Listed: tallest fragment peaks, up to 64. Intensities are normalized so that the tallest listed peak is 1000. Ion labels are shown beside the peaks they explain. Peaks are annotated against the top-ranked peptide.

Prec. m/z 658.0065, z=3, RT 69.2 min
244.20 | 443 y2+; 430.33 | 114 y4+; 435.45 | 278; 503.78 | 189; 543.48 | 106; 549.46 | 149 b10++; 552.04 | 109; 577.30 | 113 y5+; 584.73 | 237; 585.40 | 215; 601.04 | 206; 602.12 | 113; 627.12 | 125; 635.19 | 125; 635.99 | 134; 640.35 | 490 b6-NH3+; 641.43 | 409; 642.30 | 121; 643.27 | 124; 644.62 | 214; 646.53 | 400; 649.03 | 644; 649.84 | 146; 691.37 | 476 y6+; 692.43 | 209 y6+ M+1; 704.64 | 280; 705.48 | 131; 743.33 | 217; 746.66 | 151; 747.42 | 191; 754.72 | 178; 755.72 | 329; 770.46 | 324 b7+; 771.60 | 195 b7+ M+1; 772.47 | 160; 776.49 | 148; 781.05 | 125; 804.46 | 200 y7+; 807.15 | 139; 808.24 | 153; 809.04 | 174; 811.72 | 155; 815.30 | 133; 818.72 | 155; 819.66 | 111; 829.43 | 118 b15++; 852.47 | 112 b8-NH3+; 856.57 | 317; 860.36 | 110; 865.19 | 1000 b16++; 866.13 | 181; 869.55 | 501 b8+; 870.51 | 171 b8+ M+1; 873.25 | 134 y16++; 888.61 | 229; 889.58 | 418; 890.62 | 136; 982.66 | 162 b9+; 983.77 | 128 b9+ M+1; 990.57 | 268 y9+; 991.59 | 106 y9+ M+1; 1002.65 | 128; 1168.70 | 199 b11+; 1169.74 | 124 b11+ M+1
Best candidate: VQNSEVIVLDALNM(ox)DAPK
P(correct): 99%
Alternative assignments: n/a
PTMs: oxidation on M14
Calculated mass: 1970.9983 Da
Backbone bonds with an ion: 11 of 17
From protein: Large ribosomal subunit protein uL4 (rplD, A0AAX3H6U4)
Taxon: Clostridioides difficile

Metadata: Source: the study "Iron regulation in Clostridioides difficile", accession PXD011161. The sample was prepared from Clostridioides difficile 050-P50-2011. Recorded for this sample: material: cells (cytoplasmic proteome); genotype: wild type; treatment: low iron; dose: 0.2 µM iron; time: exponential growth phase; medium: Clostridium difficile minimal medium (CDMM). The sample was digested using trypsin. The fragmentation method was CID, and the measurements were made on LTQ Orbitrap Elite. Expect fragment mass errors of up to 0.5 m/z.